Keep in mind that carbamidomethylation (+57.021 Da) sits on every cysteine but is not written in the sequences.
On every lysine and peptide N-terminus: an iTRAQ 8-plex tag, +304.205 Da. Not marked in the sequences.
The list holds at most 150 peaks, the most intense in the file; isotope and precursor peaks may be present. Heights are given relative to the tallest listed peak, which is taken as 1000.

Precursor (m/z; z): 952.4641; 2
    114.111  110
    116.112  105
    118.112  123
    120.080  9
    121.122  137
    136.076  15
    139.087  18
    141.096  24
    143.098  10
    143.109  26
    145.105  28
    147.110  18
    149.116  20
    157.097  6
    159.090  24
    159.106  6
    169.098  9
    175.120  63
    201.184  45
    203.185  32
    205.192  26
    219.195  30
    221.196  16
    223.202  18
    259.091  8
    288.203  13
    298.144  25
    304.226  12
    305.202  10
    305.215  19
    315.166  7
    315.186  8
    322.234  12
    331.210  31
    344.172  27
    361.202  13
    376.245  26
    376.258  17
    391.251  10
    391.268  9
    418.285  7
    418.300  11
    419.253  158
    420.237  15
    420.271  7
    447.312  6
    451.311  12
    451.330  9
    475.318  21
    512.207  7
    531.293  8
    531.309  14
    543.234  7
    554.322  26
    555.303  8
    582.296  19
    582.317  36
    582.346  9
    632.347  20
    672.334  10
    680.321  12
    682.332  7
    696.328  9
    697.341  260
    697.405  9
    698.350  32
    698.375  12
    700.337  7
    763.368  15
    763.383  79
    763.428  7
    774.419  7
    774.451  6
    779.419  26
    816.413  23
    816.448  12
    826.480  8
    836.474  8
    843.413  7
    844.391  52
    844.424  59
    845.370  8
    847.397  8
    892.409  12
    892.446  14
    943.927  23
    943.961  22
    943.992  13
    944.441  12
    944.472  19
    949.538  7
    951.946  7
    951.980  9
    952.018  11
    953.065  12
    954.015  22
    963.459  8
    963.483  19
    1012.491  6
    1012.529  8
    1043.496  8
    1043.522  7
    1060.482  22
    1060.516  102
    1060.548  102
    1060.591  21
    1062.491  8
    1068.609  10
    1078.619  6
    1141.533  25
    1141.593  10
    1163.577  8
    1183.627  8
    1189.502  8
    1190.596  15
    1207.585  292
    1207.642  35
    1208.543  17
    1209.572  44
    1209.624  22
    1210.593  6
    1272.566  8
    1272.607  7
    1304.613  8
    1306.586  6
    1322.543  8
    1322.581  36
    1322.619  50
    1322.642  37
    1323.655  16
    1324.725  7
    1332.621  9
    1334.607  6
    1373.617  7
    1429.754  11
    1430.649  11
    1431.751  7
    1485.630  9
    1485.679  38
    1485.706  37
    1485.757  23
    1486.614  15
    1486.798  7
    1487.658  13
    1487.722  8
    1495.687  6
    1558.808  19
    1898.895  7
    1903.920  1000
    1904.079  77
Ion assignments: 114.111 = tag reporter, 116.112 = tag reporter, 118.112 = tag reporter, 121.122 = tag reporter, 136.076 = imm(Y), 159.090 = imm(W), 175.120 = y1, 344.172 = y2-NH3, 361.202 = y2, 419.253 = b1, 531.309 = y4, 554.322 = a2, 582.317 = b2, 632.347 = y5, 680.321 = b3-NH3, 697.341 = b3, 698.350 = b3 iso1, 763.383 = y6, 816.413 = a4, 844.424 = b4, 892.446 = y7, 943.961 = parent-NH3(2+), 963.483 = y8, 1012.491 = b6, 1043.496 = y9-NH3, 1060.516 = y9, 1141.533 = b7, 1207.585 = y10, 1272.566 = b8, 1304.613 = y11-H2O, 1322.619 = y11, 1373.617 = b9, 1430.649 = b10, 1485.679 = y12, 1903.920 = parent
Ranked matches:
  NYDFPAEMTGLWR (prob. 0.99)
Error: -5.5 ppm; Share of listed intensity explained: 62%; Cleavages seen: 12 of 12; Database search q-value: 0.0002; From protein: Chloride intracellular channel protein (CLIC5, A0ABI7Z8C3); Species: Felis catus; Observed mass: 1902.914 Da; Order taken from the database: none

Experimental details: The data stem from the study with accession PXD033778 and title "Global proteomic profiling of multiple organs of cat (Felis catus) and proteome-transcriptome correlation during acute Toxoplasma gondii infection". The origin of the sample is Felis catus. The sample: time: 7 days post-infection. Proteins were subjected to digestion with trypsin. Mass spectrometer: TripleTOF 5600.